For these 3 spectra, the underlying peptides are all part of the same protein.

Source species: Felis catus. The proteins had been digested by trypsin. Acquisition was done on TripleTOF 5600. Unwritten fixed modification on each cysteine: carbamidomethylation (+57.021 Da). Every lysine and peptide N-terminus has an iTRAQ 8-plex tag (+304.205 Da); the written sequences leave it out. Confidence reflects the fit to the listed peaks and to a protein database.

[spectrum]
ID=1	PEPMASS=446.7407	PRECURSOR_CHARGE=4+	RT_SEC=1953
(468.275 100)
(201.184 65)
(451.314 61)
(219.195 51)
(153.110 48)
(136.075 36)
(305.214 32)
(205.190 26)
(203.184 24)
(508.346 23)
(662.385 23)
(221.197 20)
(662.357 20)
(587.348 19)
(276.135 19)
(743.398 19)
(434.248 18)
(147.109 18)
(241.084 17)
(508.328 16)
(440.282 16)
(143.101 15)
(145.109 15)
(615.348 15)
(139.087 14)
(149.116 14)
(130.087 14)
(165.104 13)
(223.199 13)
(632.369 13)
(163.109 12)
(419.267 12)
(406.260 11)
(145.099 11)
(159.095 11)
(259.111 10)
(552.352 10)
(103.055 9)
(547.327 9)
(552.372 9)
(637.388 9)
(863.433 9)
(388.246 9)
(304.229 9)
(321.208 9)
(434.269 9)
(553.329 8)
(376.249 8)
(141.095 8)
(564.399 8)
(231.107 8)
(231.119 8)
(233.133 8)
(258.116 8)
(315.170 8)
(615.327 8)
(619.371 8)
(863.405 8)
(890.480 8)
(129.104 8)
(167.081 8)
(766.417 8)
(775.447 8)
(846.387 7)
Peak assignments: 136.075 Y immonium, 305.214 tag ion, 440.282 a1, 451.314 y1, 468.275 b1, 508.346 y2, 587.348 a2, 615.348 b2, 619.371 y3-H2O, 637.388 y3, 743.398 b3, 766.417 y4, 890.480 b4
First choice: YFQFQEEGK - very strong, 99%

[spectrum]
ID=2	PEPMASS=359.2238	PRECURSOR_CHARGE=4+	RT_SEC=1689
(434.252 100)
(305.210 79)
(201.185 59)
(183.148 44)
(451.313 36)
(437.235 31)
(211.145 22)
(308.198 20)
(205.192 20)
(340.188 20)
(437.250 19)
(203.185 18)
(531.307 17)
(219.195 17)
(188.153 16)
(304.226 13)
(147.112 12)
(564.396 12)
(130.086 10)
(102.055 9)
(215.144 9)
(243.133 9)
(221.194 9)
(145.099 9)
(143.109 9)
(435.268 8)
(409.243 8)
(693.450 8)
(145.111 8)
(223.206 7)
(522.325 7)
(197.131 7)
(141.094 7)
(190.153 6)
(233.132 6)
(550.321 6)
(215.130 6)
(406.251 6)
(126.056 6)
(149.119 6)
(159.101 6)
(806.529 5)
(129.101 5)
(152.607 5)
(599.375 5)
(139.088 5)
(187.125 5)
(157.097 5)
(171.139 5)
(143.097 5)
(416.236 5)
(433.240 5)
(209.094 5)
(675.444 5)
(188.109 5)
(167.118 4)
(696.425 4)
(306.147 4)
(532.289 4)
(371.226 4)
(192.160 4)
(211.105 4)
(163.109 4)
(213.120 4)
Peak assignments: 102.055 E immonium, 305.210 tag ion, 308.198 internal PPL, 340.188 internal PLE, 434.252 b1, 437.235 internal PPLE, 451.313 y1, 531.307 b2, 550.321 internal PPLEL, 564.396 y2, 675.444 y3-H2O, 693.450 y3, 806.529 y4
First choice: EPPLELK - very strong, 99%

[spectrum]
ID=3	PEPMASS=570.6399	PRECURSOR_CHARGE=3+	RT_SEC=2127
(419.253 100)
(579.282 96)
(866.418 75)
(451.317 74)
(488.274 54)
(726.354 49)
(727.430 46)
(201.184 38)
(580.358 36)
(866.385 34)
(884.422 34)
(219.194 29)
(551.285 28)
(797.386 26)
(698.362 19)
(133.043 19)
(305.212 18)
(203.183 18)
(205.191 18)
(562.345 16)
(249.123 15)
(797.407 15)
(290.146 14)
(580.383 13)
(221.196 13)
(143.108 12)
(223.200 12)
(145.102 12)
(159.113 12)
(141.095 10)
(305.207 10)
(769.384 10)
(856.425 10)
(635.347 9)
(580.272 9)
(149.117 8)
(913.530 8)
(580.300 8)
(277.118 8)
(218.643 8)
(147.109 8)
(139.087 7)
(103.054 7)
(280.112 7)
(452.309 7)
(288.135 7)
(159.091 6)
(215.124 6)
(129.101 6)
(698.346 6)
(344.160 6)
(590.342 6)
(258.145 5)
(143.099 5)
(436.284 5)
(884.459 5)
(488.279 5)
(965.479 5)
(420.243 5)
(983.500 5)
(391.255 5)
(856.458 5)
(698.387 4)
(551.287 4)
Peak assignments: 133.043 C(cam) immonium, 249.123 internal FE-CO, 258.145 internal ASV, 277.118 internal FE, 305.212 tag ion, 391.255 a1, 419.253 b1, 451.317 y1, 551.287 a2, 562.345 y2-H2O, 579.282 b2, 580.358 y2, 698.362 a3, 726.354 b3, 727.430 y3, 797.386 b4, 856.425 a5, 866.418 b5-H2O, 884.422 b5, 913.530 y5, 965.479 b6-H2O, 983.500 b6
First choice: NCFASVFEK - very strong, 99%

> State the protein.
Arp2/3 complex 34 kDa subunit (ARPC2, A0ABI7YXA9).

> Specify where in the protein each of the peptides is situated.
NCFASVFEK (119-127), YFQFQEEGK (128-136), EPPLELK (204-210).

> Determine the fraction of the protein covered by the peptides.
The sequence coverage is 25 of 293 residues, equal to 9%.